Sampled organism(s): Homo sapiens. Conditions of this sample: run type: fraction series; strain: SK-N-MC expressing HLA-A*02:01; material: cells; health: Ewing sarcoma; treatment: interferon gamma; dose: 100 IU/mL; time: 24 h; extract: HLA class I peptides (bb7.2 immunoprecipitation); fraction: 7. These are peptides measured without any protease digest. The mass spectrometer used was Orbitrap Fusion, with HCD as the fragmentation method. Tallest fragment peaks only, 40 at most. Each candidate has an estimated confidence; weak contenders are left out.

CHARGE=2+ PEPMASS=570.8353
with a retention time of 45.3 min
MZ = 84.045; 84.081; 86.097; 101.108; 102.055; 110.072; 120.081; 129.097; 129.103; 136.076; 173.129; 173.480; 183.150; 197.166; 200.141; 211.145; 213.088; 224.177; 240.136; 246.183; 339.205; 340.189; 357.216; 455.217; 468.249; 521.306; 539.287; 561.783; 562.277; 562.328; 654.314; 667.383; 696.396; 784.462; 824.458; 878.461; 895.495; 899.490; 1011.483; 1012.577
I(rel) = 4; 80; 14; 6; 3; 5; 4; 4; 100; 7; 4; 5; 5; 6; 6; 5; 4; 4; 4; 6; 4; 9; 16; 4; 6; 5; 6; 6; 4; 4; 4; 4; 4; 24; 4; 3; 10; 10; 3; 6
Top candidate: KLDPLEQAKV
Posterior probability: 0.99
Monoisotopic mass: 1139.6550 Da
Precursor error: +0.9 ppm
Explained intensity: 56%
Cleavages seen: 6 of 9
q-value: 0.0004
Species: Homo sapiens
Precursor neutral mass: 1139.656 Da
Order taken from the database: P4-E6, K9-V10
Ions assigned: Imm-E-H2O (84.045) | Imm-K-NH3 (84.081) | Imm-L/I (86.097) | a1 (101.108) | Imm-E (102.055) | b2-H2O (224.177) | y2 (246.183) | b3-H2O (339.205) | b3-NH3 (340.189) | b3 (357.216) | int. DPLE (455.217) | int. PLEQ (468.249) | int. PLEQA (539.287) | precursor-NH3++ (562.328) | int. PLEQAK (667.383) | b6 (696.396) | y7 (784.462) | b7 (824.458) | b8-NH3 (878.461) | b8 (895.495) | y8 (899.490) | y9 (1012.577)